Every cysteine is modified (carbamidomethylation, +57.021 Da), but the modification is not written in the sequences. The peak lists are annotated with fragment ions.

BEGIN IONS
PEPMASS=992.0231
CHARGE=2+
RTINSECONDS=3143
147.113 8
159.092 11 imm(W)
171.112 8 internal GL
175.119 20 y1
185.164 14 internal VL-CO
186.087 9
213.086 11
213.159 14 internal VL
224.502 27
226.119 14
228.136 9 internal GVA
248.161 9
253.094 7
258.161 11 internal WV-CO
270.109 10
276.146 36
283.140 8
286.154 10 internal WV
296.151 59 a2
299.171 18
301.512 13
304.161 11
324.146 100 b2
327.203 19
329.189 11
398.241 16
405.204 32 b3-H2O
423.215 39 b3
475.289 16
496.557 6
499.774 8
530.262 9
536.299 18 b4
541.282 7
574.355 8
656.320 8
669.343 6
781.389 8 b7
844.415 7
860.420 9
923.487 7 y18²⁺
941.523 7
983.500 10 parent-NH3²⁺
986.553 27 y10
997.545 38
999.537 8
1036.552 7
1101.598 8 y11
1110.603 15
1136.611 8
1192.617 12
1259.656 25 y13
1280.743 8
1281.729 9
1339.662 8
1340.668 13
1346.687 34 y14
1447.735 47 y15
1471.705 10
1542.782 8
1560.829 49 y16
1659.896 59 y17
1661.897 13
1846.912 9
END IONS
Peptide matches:
* HWVLTSGTDAETGLLGVAR (prob. 0.99)
Modifications: none; Chemical formula: C87H139N25O28; Error: +4.8 ppm; Explained intensity: 56%; Bonds covered: 10 of 18; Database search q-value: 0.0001; Observed mass: 1982.032 Da; Stretches of unproven order: A10-A18

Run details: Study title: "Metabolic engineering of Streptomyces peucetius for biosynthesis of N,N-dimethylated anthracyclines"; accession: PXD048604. organism=Streptomyces peucetius subsp. caesius. Protease for the digest: trypsin. Which instrument and fragmentation? Q Exactive HF and HCD.